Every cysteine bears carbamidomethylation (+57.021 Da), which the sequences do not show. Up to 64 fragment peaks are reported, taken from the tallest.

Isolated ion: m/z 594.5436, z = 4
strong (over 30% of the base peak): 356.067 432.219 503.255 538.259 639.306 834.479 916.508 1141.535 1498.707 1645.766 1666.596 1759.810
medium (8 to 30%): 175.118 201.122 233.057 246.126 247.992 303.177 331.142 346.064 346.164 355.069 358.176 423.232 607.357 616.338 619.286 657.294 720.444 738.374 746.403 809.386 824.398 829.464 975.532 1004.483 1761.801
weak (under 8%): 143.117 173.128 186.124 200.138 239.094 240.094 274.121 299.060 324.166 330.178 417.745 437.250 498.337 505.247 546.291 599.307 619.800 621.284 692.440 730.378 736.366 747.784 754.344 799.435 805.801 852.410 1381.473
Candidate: REEAGGGFSLHPPYFNLAEGAR (0.99)
Mods: none
Formula: C106H155N31O32
Mass error: -0.1 ppm
Share of listed intensity explained: 45%
Protein match: Laminin subunit alpha-5 (LAMA5, O15230)
Observed mass: 2374.145 Da
Stretches of unproven order: R1-G7, F8-L10, P13-Y14, G20-A21
Assigned peaks: 173.128 SL-CO internal, 175.118 y1, 201.122 SL internal, 303.177 y3, 358.176 PPY internal, 432.219 y4, 503.255 y5, 505.247 PPYF internal, 599.307 y6-NH3, 616.338 y6, 619.286 PPYFN internal, 619.800 b12 2+, 657.294 b7, 730.378 y7, 1004.483 b10, 1141.535 b11, 1498.707 b14, 1645.766 b15, 1759.810 b16

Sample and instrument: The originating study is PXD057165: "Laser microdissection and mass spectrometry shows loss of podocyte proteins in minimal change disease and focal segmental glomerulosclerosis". The biological source of the sample is Homo sapiens. The proteins underwent trypsin digestion. Acquired on Q Exactive.